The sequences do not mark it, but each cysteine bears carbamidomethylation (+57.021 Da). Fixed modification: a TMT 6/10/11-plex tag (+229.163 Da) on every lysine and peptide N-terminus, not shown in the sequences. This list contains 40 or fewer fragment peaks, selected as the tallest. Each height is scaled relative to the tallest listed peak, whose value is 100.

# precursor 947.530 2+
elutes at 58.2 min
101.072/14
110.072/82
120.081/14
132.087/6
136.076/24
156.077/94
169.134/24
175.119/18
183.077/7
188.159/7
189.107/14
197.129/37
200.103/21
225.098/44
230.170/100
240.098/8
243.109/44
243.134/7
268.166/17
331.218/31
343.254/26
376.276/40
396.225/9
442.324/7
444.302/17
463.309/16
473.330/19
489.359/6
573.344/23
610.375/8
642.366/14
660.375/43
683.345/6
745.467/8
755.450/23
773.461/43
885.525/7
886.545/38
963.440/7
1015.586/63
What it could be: {"TIESILEPVAQQISH": "near certain"}
Calculated mass: 1893.0410 Da
Source protein: Vinculin (Vcl, Q64727)
Location: 8-22
Species: Mus musculus
Precursor neutral mass: 1893.045 Da
Specificity: one end was not made by the enzyme
Marked peaks: 230.17 -> cleaved tag, 156.08 -> y1, 110.07 -> Imm-H, 1015.59 -> b7, 225.10 -> y2-H2O, 243.11 -> y2, 660.38 -> b4, 773.46 -> b5, 886.55 -> b6, 197.13 -> PV internal, 331.22 -> b1, 169.13 -> PV-CO internal, 573.34 -> b3, 755.45 -> b5-H2O, 200.10 -> AQ internal, 444.30 -> b2, 268.17 -> PVA internal, 642.37 -> b4-H2O, 101.07 -> Imm-Q, 396.23 -> PVAQ internal, 745.47 -> a5, 243.13 -> IE internal, 683.35 -> y6

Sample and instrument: Sample organism: Mus musculus. Protein cleavage by trypsin. Mass spectrometer: Q Exactive. Fragmentation method: HCD.